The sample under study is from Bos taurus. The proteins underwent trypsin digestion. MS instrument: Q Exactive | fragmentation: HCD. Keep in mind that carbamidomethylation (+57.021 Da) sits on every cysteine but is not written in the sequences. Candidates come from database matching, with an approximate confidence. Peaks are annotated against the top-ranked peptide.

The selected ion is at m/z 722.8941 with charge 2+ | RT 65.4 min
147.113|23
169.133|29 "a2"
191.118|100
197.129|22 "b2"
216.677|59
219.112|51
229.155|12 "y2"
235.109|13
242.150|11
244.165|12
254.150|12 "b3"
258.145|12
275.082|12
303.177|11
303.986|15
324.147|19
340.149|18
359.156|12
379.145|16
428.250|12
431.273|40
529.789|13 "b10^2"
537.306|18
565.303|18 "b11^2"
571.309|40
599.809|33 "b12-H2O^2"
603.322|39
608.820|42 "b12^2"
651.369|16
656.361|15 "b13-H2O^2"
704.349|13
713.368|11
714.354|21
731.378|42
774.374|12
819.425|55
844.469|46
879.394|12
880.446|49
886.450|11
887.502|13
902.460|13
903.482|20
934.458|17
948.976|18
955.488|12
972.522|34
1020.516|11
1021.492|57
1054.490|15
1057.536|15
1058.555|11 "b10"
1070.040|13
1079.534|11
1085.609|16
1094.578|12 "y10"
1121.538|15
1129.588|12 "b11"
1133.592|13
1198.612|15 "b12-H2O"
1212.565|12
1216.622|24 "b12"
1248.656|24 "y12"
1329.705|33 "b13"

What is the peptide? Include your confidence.
PVGPPPERDIASLP - 99%

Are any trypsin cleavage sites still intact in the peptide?
Missed cleavage count: 1; located after R8.